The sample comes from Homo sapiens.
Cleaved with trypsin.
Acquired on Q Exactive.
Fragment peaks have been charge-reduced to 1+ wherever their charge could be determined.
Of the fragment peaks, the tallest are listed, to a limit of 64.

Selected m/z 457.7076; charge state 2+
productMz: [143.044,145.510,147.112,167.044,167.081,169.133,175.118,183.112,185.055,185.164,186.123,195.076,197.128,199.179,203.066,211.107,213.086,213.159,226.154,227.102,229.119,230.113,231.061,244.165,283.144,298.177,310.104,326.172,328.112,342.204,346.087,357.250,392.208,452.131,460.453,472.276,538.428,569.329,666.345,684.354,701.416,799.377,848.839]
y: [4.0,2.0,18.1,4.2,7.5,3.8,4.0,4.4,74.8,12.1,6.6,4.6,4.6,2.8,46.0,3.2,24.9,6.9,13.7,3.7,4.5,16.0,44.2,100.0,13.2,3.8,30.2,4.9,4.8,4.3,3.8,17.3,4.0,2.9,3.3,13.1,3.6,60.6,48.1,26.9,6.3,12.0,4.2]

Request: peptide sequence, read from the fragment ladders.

The precursor ion (m/z 457.7076, charge 2+) has a neutral mass of 913.401 Da.

We read the y series from the C-terminus, starting from water plus a proton (19.018):
y1 147.112: +128.094 = K
y2 244.165: +97.053 = P
y3 357.250: +113.085 = L/I
y4 472.276: +115.026 = D
y5 569.329: +97.053 = P
y6 684.354: +115.025 = tentatively D
y7 799.377: +115.023 = D
End of the y ladder to MH+: 115.03 = D

Start at 1.007 (a proton) and follow the b series from the N-terminus:
b2 231.061: +230.054 = tentatively D + D
b3 346.087: +115.026 = tentatively D

Result: DD(115.026 Da)PDLPK, incomplete where a mass is shown. L is written for L/I.

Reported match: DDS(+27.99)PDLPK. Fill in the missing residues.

S(+27.99) accounts for the 115.026 gap (calc. 115.027).
Peptide mass: 913.403 Da (calculated).

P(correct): 0.90
Peaks accounted for:
ion	m/z
y1	147.112
internal S(+27.99)P-H2O	195.076
a2	203.066
internal S(+27.99)P	213.086
y2-H2O	226.154
internal DL	229.119
b2	231.061
y2	244.165
internal DS(+27.99)P-H2O	310.104
internal PDL	326.172
internal DS(+27.99)P	328.112
b3	346.087
y3	357.250
y4	472.276
y5	569.329
y6-H2O	666.345
y6	684.354
y7	799.377